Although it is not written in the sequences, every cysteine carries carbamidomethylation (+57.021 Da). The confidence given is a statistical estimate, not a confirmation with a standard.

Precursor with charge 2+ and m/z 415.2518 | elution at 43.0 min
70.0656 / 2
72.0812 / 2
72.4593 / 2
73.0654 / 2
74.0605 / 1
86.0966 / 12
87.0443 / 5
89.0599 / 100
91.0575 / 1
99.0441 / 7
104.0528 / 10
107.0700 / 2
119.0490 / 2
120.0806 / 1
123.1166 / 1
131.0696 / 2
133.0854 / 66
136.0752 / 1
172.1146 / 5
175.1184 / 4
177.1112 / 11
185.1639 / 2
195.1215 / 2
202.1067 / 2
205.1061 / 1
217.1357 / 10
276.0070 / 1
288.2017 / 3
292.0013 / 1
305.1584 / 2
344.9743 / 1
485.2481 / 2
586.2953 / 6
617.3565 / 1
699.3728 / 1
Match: LVSAARGR 90%
Molecular formula: C34H64N14O10; Precursor mass error: -4.7 ppm; Matched intensity: 8%; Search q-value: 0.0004; Source protein: Glycosyl transferase, family 2 (NITMOv2_4083, A0A0K2GHR3); Order taken from the database: L1-V2, S3-G7
Explained peaks:
- Imm-L/I, 86.10
- y1, 175.12
- a2, 185.16
- Imm-V, 72.08
- y6, 617.36

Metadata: Taxonomy: Nitrospira moscoviensis. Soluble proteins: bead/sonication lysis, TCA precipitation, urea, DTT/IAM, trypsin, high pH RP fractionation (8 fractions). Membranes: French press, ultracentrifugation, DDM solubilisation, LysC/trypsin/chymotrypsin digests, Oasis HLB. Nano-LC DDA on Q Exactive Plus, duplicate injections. The sample: run type: fraction series; strain: M-1; genome: NZ_CP011801.1; material: cells; medium: NOB mineral salts medium with nitrite; setting: membrane bioreactor, steady state; extract: soluble protein fraction, high pH reversed-phase fractionated; fraction: high pH fraction 8. Proteolysis: trypsin.